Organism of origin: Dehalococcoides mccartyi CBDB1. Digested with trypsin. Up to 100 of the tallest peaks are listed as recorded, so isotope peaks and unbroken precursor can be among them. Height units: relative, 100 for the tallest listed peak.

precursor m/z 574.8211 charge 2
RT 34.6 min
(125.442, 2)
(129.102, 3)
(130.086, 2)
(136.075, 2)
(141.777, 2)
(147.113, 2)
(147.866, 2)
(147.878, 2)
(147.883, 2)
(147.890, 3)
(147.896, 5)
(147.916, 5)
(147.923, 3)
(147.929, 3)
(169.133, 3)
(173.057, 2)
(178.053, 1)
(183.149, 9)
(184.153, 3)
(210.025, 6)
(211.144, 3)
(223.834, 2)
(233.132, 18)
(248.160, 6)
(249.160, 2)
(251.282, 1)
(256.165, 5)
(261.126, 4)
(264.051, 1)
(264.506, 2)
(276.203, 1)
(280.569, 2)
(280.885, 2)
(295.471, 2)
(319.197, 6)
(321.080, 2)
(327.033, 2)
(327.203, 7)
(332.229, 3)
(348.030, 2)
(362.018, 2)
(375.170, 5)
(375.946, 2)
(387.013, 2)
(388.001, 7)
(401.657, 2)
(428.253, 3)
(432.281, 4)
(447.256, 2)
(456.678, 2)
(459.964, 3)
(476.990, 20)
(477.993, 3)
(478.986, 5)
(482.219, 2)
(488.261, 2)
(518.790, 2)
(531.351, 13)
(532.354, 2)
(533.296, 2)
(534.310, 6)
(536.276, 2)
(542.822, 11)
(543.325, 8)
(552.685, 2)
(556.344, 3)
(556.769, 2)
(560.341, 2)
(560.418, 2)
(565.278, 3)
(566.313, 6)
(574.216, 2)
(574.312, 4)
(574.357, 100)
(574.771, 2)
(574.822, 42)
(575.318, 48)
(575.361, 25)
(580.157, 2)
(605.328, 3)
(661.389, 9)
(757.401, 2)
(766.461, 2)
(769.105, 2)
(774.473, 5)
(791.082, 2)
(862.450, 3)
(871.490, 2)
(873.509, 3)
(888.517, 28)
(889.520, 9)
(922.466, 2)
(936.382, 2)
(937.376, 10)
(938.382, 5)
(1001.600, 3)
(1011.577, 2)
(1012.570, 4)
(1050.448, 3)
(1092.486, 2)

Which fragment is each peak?
147.11 (y1+ +K); 332.23 (y3+ +GK); 447.26 (y4+ +D); 560.34 (y5+ +I); 661.39 (y6+ +T); 774.47 (y7+ +L); 888.52 (y8+ +N); 1001.60 (y9+ +I); 261.13 (b2+ +M(+15.99)I); 375.17 (b3+ +N); 129.10 (y1-H2O+); 130.09 (y1-NH3+); 871.49 (y8-NH3+); 233.13 (a2+); 542.82 (precursor-CH4SO++); 566.31 (precursor-NH3++); 574.82 (precursor++); 543.33 (precursor-CH4SO++ 13C); 889.52 (y8+ 13C)

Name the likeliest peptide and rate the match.
M(+15.99)INLTIDGKK, 99%

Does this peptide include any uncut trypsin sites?
Cleavage did not occur after K9; the total is 1.